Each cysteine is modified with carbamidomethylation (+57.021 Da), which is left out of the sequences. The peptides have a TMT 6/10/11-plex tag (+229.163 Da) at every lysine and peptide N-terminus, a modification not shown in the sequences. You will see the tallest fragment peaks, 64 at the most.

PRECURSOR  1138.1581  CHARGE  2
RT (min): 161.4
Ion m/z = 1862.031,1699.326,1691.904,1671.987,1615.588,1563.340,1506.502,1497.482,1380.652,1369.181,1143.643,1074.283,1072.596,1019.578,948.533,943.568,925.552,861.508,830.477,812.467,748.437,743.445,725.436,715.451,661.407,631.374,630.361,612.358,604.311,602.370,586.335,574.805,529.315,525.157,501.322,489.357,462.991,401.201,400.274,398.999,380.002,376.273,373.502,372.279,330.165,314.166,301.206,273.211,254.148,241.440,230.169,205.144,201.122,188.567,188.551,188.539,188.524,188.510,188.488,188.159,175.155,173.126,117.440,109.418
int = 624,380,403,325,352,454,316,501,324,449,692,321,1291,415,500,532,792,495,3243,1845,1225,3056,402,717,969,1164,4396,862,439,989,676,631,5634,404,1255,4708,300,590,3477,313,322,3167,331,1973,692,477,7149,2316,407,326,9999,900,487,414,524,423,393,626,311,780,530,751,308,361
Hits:
#1 AVETLSIEALASLSGDLK (very high)
PTMs: only the fixed ones
Theoretical neutral mass: 2274.3088 Da
Error: -3.2 ppm
Explained intensity: 82%
Backbone bonds with an ion: 15 of 17
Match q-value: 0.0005
Protein match: creatine kinase (CKB, A0A671XBF3)
Position in protein: 159-176
Measured neutral mass: 2274.302 Da
Order taken from the database: A11-S12, G15-D16
Marked peaks:
376.273	y(1)
489.357	y(2)
661.407	y(4)
748.437	y(5)
861.508	y(6)
1019.578	y(8)
301.206	b(1)
400.274	b(2)
529.315	b(3)
630.361	b(4)
743.445	b(5)
830.477	b(6)
943.568	b(7)
1072.596	b(8)
1143.643	b(9)
612.358	b(4)-H2O
725.436	b(5)-H2O
812.467	b(6)-H2O
925.552	b(7)-H2O
273.211	a(1)
372.279	a(2)
501.322	a(3)
602.370	a(4)
715.451	a(5)
173.126	internal LS-CO
201.122	internal LS
314.166	internal IEA
330.165	internal VET
401.201	internal SIEA
230.169	intact tag
631.374	b(4) isotope

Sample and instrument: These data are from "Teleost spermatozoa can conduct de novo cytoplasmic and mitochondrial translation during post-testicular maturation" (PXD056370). In terms of species, the sample is from Sparus aurata. Digested with trypsin. Fragmentation: HCD.